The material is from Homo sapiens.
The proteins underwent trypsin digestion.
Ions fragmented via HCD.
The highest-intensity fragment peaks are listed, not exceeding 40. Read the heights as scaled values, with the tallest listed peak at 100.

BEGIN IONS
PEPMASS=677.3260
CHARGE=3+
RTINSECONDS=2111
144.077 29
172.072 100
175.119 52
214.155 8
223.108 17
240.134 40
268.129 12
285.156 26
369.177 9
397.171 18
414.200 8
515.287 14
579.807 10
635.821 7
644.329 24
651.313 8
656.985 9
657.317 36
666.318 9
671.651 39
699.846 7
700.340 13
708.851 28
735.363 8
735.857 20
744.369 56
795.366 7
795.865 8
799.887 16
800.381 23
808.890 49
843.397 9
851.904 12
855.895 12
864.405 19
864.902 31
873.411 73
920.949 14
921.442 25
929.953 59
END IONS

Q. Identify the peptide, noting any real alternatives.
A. (carb)-QLEEAEEEAQRANASRR
Estimated confidence: very strong, 99%

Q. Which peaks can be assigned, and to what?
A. 144.077 = a1, 172.072 = b1, 175.119 = y1, 268.129 = b2-NH3, 285.156 = b2, 397.171 = b3-NH3, 414.200 = b3, 515.287 = y9(2+), 579.807 = y10(2+), 635.821 = y11-NH3(2+), 644.329 = y11(2+), 671.651 = parent-NH3(3+), 699.846 = y12-H2O(2+), 700.340 = y12-NH3(2+), 708.851 = y12(2+), 735.363 = y13-H2O(2+), 735.857 = y13-NH3(2+), 744.369 = y13(2+), 799.887 = y14-H2O(2+), 800.381 = y14-NH3(2+), 808.890 = y14(2+), 864.405 = y15-H2O(2+), 864.902 = y15-NH3(2+), 873.411 = y15(2+), 920.949 = y16-H2O(2+), 921.442 = y16-NH3(2+), 929.953 = y16(2+)

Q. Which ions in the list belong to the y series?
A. y1, y9, y10, y11, y12, y13, y14, y15 and y16.

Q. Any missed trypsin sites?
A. 2 missed: after R11 and R16.